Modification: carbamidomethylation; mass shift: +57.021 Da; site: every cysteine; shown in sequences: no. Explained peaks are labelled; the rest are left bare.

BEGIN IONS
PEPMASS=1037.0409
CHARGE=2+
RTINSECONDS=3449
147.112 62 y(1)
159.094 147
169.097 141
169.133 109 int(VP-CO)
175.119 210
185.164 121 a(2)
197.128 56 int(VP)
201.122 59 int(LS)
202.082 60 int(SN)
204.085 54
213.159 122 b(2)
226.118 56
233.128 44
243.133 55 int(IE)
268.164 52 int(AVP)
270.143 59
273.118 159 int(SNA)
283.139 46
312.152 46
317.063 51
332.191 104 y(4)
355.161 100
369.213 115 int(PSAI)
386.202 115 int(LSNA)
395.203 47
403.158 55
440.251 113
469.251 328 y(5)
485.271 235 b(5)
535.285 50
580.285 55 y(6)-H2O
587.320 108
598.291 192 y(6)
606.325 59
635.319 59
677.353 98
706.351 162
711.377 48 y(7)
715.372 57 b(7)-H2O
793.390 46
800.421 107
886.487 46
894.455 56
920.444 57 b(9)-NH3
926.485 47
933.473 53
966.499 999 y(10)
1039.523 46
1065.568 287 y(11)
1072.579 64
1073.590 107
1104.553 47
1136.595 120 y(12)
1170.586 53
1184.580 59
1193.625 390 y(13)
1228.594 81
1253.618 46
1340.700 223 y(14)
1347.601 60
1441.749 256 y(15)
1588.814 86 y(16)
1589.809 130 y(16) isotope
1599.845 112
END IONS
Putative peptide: VLSNAFTFGAVPSAIEHAGGK [99%]
Modifications: none
Molecular formula: C94H145N25O28
Monoisotopic mass: 2072.0691 Da
Share of listed intensity explained: 63%
Backbone bonds with an ion: 13 of 20
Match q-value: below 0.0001
From protein: Aminotransferase (PHATRDRAFT_45701, B7FYK5)
Species: Phaeodactylum tricornutum
Neutral mass: 2072.067 Da
Stretches of unproven order: V1-L2, S3-A5, P12-A14, A18-G20

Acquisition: The sample under study is from Phaeodactylum tricornutum. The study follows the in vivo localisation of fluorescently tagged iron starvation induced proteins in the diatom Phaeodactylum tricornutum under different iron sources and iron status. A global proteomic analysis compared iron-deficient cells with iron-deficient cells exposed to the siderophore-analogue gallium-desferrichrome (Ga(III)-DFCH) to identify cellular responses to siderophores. Recorded for this sample: material: cells. Enzyme: trypsin. The mass spectrometer used for acquisition was Q Exactive Plus.